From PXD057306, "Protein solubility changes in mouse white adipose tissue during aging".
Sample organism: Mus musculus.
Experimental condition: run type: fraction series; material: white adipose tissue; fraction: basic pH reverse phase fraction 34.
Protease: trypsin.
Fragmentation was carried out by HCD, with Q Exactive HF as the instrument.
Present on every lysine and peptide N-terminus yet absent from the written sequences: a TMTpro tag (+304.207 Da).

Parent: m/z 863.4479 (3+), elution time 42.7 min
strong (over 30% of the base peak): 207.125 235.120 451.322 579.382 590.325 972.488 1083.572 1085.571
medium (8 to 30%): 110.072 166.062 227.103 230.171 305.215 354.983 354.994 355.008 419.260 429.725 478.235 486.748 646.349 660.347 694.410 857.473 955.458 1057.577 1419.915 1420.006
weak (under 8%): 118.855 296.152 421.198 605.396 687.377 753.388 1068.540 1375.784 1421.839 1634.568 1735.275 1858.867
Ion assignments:
- 451.322: y1 +K
- 579.382: y2 +Q
- 694.410: y3 +D
- 857.473: y4 +Y
- 1083.572: y6 +PE
- 419.260: b1 +N
- 590.325: b3 +GN
- 687.377: b4 +P
- 972.488: b8
- 1085.571: b9 +L
- 660.347: b11(2+) +PH
- 753.388: b12(2+) +W
- 955.458: b8-NH3
- 1068.540: b9-NH3
- 1057.577: a9
- 207.125: PH-CO internal
- 227.103: PE internal
- 235.120: PH internal
- 421.198: PHW internal
- 110.072: Imm-H
- 305.215: cleaved tag
Peptide candidates:
1. NGNPNGGGLPHWPEYDQK - secure, 99%
Mods: only the fixed ones | Formula: C103[13C]14H172N28[15N]4O34 | Precursor error: +5.9 ppm | Matched intensity: 77% | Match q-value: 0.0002 | Protein match: Carboxylesterase 1D (Ces1d, Q8VCT4) | Precursor neutral mass: 2587.322 Da